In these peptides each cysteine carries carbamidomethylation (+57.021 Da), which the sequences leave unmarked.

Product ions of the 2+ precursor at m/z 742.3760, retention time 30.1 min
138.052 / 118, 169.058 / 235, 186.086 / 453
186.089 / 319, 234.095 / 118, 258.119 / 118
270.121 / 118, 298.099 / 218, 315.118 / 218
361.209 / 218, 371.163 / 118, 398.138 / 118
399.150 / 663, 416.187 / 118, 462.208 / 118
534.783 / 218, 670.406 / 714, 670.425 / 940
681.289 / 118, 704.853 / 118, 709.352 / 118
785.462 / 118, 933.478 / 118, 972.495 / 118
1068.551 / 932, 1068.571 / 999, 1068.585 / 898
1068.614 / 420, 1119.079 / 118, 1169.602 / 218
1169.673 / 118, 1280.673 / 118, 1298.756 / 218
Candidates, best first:
#1 GQETPGEDPLVVSR [fairly confident, 90%]
Mods: none | Formula: C62H102N18O24 | Share of listed intensity explained: 49% | Backbone bonds with an ion: 6 of 13 | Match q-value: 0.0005 | Precursor neutral mass: 1482.737 Da
Annotation: 1068.571: y10, 670.425: y6, 399.150: b4-17, 186.089: b2, 169.058: b2-17, 298.099: b3-17, 315.118: b3, 361.209: y3, 534.783: y10(2+), 1169.602: y11, 416.187: b4, 681.289: b7-18, 704.853: y13-18(2+), 785.462: y7, 1280.673: y12-18

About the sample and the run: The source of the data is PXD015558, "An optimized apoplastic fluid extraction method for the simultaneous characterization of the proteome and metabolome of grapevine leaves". Sampled organism(s): Vitis vinifera. Conditions of this sample: material: leaf apoplastic fluid; extract: apoplastic proteins, methanol/ammonium acetate precipitated, in-gel trypsin digest. The sample was digested using trypsin. Instrument used: TripleTOF 6600.